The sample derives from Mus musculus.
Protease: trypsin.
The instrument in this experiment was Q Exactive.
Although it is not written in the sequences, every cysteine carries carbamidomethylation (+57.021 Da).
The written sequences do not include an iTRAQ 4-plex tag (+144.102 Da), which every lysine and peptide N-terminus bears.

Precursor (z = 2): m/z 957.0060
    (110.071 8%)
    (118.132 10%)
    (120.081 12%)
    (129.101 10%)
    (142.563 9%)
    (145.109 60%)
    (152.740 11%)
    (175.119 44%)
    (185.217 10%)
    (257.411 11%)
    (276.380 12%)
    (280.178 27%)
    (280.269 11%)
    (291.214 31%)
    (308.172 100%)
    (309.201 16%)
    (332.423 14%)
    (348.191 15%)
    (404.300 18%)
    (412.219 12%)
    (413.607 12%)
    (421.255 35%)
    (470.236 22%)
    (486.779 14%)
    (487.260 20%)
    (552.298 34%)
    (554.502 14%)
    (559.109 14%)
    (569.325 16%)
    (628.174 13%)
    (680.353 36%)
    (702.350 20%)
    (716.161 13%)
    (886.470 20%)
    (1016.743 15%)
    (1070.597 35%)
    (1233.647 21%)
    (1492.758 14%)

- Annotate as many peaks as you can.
  175.119 [y1 +R] | 487.260 [y4 +PSQ] | 702.350 [y6 +TN] | 886.470 [y8 +AI] | 1070.597 [y10 +IA] | 1233.647 [y11 +Y] | 1492.758 [y13 +MQ] | 308.172 [b1 +Y] | 421.255 [b2 +I] | 552.298 [b3 +M] | 680.353 [b4 +Q] | 470.236 [y4-NH3] | 280.178 [a1] | 348.191 [int. YIA] | 145.109 [intact tag]

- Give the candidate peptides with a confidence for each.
  - YIMQYIAAITNPSQR, probability 99%

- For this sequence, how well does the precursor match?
  The deviation from the calculated m/z of 957.0072 is -1.3 ppm.

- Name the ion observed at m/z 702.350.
  The peak at m/z 702.350 belongs to y6, i.e. the last 6 residues (TNPSQR), charge 1+.